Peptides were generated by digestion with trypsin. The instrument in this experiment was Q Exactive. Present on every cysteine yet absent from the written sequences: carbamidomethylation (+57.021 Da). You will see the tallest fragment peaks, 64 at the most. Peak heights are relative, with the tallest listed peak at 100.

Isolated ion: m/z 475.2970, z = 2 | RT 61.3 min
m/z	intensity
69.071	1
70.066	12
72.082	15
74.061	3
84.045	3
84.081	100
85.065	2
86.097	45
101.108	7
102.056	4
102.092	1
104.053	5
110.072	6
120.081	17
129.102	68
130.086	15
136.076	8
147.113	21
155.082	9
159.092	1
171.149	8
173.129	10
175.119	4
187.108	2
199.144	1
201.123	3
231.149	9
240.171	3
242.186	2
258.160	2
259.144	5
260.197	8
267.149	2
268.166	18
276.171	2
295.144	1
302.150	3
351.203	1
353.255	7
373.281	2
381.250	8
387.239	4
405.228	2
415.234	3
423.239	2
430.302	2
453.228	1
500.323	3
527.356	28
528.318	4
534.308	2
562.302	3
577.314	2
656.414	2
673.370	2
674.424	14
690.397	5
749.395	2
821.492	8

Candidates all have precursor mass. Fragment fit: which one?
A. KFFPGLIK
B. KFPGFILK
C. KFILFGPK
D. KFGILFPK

Option: A; peptide: KFFPGLIK. Matched b and y ions stand at 11 for A, 8 for B, 4 for C and 4 for D.

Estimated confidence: 99%
Ions assigned: K-NH3 immonium (84.08); y1-H2O (129.10); L/I immonium (86.10); y5 (527.36); y1 (147.11); internal PGL (268.17); F immonium (120.08); y1-NH3 (130.09); y6 (674.42); P immonium (70.07); y7 (821.49); internal PGLI (381.25); y2 (260.20); a1 (101.11); b6 (690.40); b2-NH3 (259.14); internal FPGL (415.23); internal FPG (302.15); y4 (430.30); b3-H2O (405.23); y3 (373.28); b3 (423.24); b2-H2O (258.16); b5 (577.31); b2 (276.17); b6-NH3 (673.37); y2-H2O (242.19)